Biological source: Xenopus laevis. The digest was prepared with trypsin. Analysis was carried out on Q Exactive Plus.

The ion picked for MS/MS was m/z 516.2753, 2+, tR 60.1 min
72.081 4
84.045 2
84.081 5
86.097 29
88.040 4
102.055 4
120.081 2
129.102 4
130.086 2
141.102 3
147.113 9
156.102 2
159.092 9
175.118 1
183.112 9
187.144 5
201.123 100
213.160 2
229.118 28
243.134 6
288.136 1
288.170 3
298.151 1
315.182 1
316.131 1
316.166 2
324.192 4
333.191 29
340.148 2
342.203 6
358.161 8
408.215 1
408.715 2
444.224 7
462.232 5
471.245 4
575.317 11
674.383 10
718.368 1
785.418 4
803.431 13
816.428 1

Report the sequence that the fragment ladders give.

The 2+ precursor at m/z 516.2753 corresponds to a neutral mass of 1030.536 Da.

y series | from C-terminus | start H2O + H+ (19.018):
y1 147.113: +128.095 = K
y2 333.191: +186.078 = W
y3 462.232: +129.041 = E
y4 575.317: +113.085 = L/I
y5 674.383: +99.066 = V
y6 803.431: +129.048 = E
Taking the last y ion from MH+ leaves 228.11 = possibly D + L/I, or E + V, or M + P (order not shown)

The b ions, taken from the N-terminus, build up from a proton (1.007):
b2 229.118: +228.111 = possibly D + L/I, or E + V, or M + P (order not shown)
b3 358.161: +129.043 = E

From these steps alone: {228.111}EVLEWK. I and L are not distinguished.

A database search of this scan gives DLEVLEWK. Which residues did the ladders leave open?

The gap of 228.111 is DL, calculated 228.111.
Peptide mass: 1030.534 Da (calculated).

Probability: 99%
Peak identities: {"201.123": "a2", "333.191": "y2", "86.097": "immonium L/I", "229.118": "b2", "803.431": "y6", "575.317": "y4", "674.383": "y5", "159.092": "immonium W", "147.113": "y1", "358.161": "b3", "444.224": "y3-H2O", "243.134": "int LE", "342.203": "int LEV", "84.081": "immonium K-NH3", "462.232": "y3", "129.102": "y1-H2O", "88.040": "a1", "72.081": "immonium V", "785.418": "y6-H2O", "471.245": "int EVLE", "324.192": "int LEV-H2O", "102.055": "immonium E", "340.148": "b3-H2O", "130.086": "y1-NH3", "213.160": "int VL", "84.045": "immonium E-H2O", "316.166": "y2-NH3", "315.182": "y2-H2O", "288.136": "int EW-CO", "316.131": "int EW"}